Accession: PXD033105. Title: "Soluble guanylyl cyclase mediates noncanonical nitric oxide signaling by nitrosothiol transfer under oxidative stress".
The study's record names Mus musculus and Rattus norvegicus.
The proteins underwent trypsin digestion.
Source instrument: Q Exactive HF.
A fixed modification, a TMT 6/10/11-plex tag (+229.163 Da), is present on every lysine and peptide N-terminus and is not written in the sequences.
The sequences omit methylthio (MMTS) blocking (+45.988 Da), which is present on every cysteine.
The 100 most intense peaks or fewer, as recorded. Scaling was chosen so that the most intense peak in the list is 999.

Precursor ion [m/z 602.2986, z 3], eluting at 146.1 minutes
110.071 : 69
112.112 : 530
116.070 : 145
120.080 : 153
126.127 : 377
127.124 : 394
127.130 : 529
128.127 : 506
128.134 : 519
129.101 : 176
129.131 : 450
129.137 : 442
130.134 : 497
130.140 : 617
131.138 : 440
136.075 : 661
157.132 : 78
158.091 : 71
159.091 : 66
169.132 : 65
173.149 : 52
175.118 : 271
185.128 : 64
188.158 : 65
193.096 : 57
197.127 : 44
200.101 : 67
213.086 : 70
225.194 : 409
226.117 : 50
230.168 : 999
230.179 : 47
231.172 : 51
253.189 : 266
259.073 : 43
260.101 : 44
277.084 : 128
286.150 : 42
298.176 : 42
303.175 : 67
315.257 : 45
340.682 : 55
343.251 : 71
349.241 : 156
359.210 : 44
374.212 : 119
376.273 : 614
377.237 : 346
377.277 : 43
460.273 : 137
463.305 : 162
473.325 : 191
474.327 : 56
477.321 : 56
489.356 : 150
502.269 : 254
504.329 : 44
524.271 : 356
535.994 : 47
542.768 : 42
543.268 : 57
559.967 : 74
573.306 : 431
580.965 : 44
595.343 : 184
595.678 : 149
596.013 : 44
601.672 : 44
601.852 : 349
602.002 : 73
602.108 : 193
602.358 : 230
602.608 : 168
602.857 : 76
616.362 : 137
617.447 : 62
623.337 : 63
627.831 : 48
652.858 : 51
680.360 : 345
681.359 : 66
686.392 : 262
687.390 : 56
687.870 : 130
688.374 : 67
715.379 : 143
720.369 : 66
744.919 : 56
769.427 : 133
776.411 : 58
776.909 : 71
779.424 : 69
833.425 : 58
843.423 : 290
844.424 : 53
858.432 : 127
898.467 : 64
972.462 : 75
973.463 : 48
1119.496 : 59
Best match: FM(ox)VGYEM(ox)LAQAQR [confident, 99%]
Modifications: oxidation on M2 and oxidation on M7
Molecular formula: C76[13C]4H126N19[15N]O23S2
Bonds covered: 12 of 12
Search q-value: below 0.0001
Peak assignments: 120.080 -> imm F, 126.127 -> tag reporter, 127.124 -> tag reporter, 127.130 -> tag reporter, 128.127 -> tag reporter, 128.134 -> tag reporter, 129.131 -> tag reporter, 129.137 -> tag reporter, 130.134 -> tag reporter, 130.140 -> tag reporter, 131.138 -> tag reporter, 136.075 -> imm Y, 158.091 -> y1-NH3, 175.118 -> y1, 230.168 -> intact tag, 231.172 -> intact tag isotope, 286.150 -> y2-NH3, 303.175 -> y2, 349.241 -> a1, 374.212 -> y3, 377.237 -> b1, 460.273 -> b2-CH4SO, 502.269 -> y4, 524.271 -> b2, 573.306 -> y5, 580.965 -> precursor-CH4SO 3+, 595.343 -> a3, 616.362 -> b4-CH4SO, 623.337 -> b3, 680.360 -> b4, 681.359 -> b4 isotope, 686.392 -> y6, 687.390 -> y6 isotope, 769.427 -> y7-CH4SO, 779.424 -> b5-CH4SO, 833.425 -> y7, 843.423 -> b5, 844.424 -> b5 isotope, 898.467 -> y8-CH4SO, 972.462 -> b6, 973.463 -> b6 isotope, 1119.496 -> b7